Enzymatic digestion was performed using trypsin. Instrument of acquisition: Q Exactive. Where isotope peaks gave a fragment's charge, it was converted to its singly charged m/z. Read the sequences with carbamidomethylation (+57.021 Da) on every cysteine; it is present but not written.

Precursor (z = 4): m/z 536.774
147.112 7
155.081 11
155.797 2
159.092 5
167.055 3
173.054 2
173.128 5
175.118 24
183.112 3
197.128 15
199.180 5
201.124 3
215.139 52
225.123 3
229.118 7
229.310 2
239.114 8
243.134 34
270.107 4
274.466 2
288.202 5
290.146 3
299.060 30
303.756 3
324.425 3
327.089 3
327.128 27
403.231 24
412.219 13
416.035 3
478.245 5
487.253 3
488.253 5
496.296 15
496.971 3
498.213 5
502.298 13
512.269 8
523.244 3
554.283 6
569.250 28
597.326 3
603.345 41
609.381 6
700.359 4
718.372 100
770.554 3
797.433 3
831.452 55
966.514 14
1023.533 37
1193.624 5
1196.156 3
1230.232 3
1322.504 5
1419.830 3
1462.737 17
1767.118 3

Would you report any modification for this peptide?
No reportable modification.

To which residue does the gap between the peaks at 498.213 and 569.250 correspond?
The gap amounts to 71.037; the matching residue is alanine (A) at residue mass 71.037.

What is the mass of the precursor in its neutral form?
2143.067 Da; that is (m/z − 1.00728) times 4.

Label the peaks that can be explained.
1023.533 y9+
569.250 b5+
327.128 internal PGDG
175.118 y1+
1462.737 y14+
496.296 y4+
966.514 y8+
239.114 b2+
512.269 y9++
609.381 y5+
498.213 b4+
1193.624 y11+
488.253 y14+++
288.202 y2+
270.107 internal PGD
597.326 y11++

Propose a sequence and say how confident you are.
HTVCALPGDGIGPEMIAHIR, probability 0.99

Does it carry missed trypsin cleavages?
None present.

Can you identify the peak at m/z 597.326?
The peak at m/z 597.326 is y11++: the last 11 residues (GIGPEMIAHIR), charge 2+.

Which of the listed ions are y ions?
y1, y2, y4, y5, y8, y9, y11 and y14.